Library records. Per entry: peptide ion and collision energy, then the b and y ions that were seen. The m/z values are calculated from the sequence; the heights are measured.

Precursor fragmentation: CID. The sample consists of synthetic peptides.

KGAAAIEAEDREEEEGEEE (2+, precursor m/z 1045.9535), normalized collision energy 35
328.198	2	b4
399.235	11	b5
512.319	16	b6
568.223	4	y9++
592.210	7	y5
621.310	6	b12++
641.362	13	b7
685.831	6	b13++
690.258	3	y11++
712.399	8	b8
721.252	9	y6
750.352	11	b14++
790.298	3	y13++
814.874	27	b15++
841.441	10	b9
843.384	22	b16++
846.840	10	y14++
850.295	2	y7
882.358	4	y15++
907.906	74	b17++
917.877	8	y16++
956.468	35	b10
972.427	100	b18++
979.337	7	y8
1112.569	6	b11
1135.439	40	y9
1241.612	11	b12
1250.465	15	y10
1370.655	26	b13
1379.508	12	y11
1450.545	33	y12
1499.697	13	b14
1579.588	19	y13
1628.740	6	b15
1692.672	12	y14
1763.709	6	y15
1814.804	2	b17
1834.746	3	y16
1962.805	6	y18

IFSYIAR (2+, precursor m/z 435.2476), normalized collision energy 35
175.119	1	y1
246.156	2	y2
261.160	36	b2
348.192	5	b3
359.240	5	y3
522.303	7	y4
609.336	100	y5
624.339	1	b5
756.404	8	y6

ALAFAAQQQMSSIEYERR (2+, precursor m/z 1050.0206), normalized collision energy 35
331.220	39	y2
403.234	13	b4
460.263	9	y3
474.271	22	b5
545.308	26	b6
585.782	17	y9++
623.326	100	y4
673.367	17	b7
713.841	13	y11++
752.369	17	y5
777.870	4	y12++
801.425	26	b8
813.389	39	y13++
848.907	39	y14++
865.453	30	y6
922.441	52	y15++
929.484	43	b9
952.485	22	y7
957.960	57	y16++
962.965	9	b17++
1014.502	35	y17++
1039.517	26	y8
1060.524	17	b10
1147.556	13	b11
1170.557	26	y9
1234.589	4	b12
1298.616	13	y10
1347.673	9	b13
1426.674	9	y11
1476.715	26	b14
1554.733	4	y12
1625.770	4	y13
1768.821	13	b16
1924.922	61	b17

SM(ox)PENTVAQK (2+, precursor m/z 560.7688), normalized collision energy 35
235.075	20	b2
346.208	4	y3
443.735	26	y8++
445.277	2	y4
461.170	2	b4
517.253	3	y9++
546.325	8	y5
660.367	3	y6
775.329	2	b7
886.463	100	y8
974.425	2	b9

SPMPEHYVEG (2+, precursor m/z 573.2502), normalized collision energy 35
185.092	2	b2
205.082	5	y2
304.150	2	y3
316.133	3	b3
413.185	2	b4
421.679	7	b7++
467.214	6	y4
471.213	20	b8++
481.208	19	y8++
529.734	11	y9++
535.734	100	b9++
542.228	3	b5
604.273	2	y5
679.287	6	b6
830.368	41	y7
842.350	9	b7
941.419	52	b8
961.408	8	y8

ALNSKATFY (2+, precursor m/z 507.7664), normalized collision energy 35
182.081	36	y1
185.128	25	b2
299.171	6	b3
329.150	32	y2
386.203	8	b4
415.706	15	y7++
417.229	7	b8++
430.197	5	y3
472.248	7	y8++
514.298	5	b5
585.336	7	b6
629.329	10	y5
686.383	28	b7
716.361	22	y6
830.404	100	y7
833.452	73	b8

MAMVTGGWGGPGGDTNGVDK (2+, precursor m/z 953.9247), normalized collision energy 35
334.125	6	b3
361.208	1	y3
418.230	6	y4
433.194	4	b4
532.273	4	y5
534.241	4	b5
591.263	3	b6
630.286	4	y13++
633.320	14	y6
648.284	5	b7
658.797	1	y14++
687.308	2	y15++
737.831	10	y16++
748.347	6	y7
787.366	16	y17++
805.369	10	y8
834.364	30	b8
852.886	17	y18++
862.390	3	y9
888.404	3	y19++
891.385	21	b9
959.443	12	y10
1016.464	47	y11
1045.459	1	b11
1073.486	100	y12
1102.481	4	b12
1159.502	3	b13
1259.565	23	y13
1274.529	9	b14
1316.587	23	y14
1373.608	48	y15
1375.577	5	b15
1474.656	42	y16
1489.620	6	b16
1546.641	2	b17
1573.724	4	y17
1645.710	12	b18
1760.737	6	b19

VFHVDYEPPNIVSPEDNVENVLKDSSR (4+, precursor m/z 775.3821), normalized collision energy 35
494.232	5	b8++
534.597	16	y14+++
542.759	3	b9++
563.608	11	y15+++
596.630	3	y16+++
598.298	1	b5
599.780	13	b10++
630.831	2	y11++
634.325	4	y17+++
656.322	63	b11++
688.344	3	y12++
705.389	9	y6
705.856	44	b12++
737.041	92	y20+++
749.372	32	b13++
761.362	3	b6
801.392	58	y14++
844.908	100	y15++
890.404	36	b7
894.442	92	y16++
950.984	12	y17++
987.457	3	b8
1008.006	3	y18++
1056.532	10	y19++
1105.058	2	y20++
1198.553	5	b10
1311.637	2	b11

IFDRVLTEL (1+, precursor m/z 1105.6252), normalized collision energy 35
376.187	1	b3
475.276	1	y4
532.288	16	b4
631.356	6	b5
730.446	91	y6
744.440	8	b6
845.488	15	b7
974.531	73	b8
992.541	100	y8

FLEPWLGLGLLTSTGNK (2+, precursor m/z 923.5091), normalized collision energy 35
318.177	1	y3
390.202	5	b3
419.225	3	y4
506.257	7	y5
607.305	14	y6
673.334	5	b5
680.385	2	y13++
720.389	13	y7
728.912	100	y14++
786.419	26	b6
793.435	20	y15++
833.473	6	y8
843.440	6	b7
849.975	2	y16++
890.494	32	y9
956.524	14	b8
1003.578	8	y10
1013.545	3	b9
1060.600	57	y11
1126.630	6	b10
1173.684	13	y12
1239.714	8	b11
1340.761	4	b12
1359.763	3	y13
1427.793	1	b13
1456.816	38	y14
1585.858	3	y15

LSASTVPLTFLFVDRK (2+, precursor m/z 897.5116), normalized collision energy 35
303.214	3	y2
359.193	1	b4
418.241	1	y3
460.240	1	b5
517.309	2	y4
559.309	3	b6
618.361	6	y10++
664.378	4	y5
667.895	2	y11++
718.419	3	y12++
761.935	6	y13++
777.462	3	y6
797.454	7	y14++
824.459	1	b15++
840.970	2	y15++
870.493	2	b9
924.530	4	y7
1025.578	5	y8
1138.662	2	y9
1235.715	100	y10
1334.783	6	y11
1435.831	2	y12
1491.809	2	b14

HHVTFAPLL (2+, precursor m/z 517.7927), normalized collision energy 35
245.186	3	y2
275.125	2	b2
342.239	71	y3
347.177	6	b6++
374.194	5	b3
395.703	93	b7++
413.276	13	y4
452.245	94	b8++
475.241	3	b4
560.344	2	y5
622.310	13	b5
661.392	2	y6
693.347	100	b6
790.399	2	b7
903.484	10	b8